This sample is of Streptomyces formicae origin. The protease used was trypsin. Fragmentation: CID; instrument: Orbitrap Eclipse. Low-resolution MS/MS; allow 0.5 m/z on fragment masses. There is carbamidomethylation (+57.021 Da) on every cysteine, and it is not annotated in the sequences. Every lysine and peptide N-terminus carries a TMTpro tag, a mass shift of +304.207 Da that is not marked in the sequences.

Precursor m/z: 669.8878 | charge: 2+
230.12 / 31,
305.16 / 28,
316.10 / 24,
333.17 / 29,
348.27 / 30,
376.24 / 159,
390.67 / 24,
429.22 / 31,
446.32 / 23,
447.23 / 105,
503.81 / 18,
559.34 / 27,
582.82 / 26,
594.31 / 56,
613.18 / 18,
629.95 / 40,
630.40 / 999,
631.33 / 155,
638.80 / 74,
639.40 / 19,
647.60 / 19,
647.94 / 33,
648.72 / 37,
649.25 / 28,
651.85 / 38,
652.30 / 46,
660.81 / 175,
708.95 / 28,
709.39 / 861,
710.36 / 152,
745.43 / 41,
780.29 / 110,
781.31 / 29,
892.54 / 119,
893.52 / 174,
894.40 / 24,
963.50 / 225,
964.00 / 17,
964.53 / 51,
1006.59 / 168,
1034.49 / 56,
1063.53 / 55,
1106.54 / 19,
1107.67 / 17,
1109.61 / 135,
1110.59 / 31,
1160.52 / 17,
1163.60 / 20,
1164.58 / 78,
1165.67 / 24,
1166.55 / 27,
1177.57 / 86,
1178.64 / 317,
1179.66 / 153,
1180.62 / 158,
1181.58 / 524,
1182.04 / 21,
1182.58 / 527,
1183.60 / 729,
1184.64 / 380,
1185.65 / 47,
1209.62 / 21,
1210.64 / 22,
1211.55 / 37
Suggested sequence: AAFDALLGTR, secure, 99%
Modified residues: only the fixed ones; Molecular formula: C54[13C]7H100N14[15N]2O17; Mass error: -1.3 ppm; Share of listed intensity explained: 49%; Bond coverage: 9 of 9; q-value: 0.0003; Protein match: Aldehyde dehydrogenase, PaaZ (KY5_4116c, A0A291QCD0); Organism: Streptomyces formicae
Ions assigned:
ion	m/z
y3	333.17
a1	348.27
b1	376.24
y4	446.32
b2	447.23
y5	559.34
b3	594.31
y6	630.40
y6 iso1	631.33
p-H2O^2	660.81
b4	709.39
b4 iso1	710.36
y7	745.43
b5	780.29
b5 iso1	781.31
y8	892.54
b6	893.52
b6 iso1	894.40
y9	963.50
b7	1006.59
b8	1063.53
b9	1164.58
b9 iso1	1165.67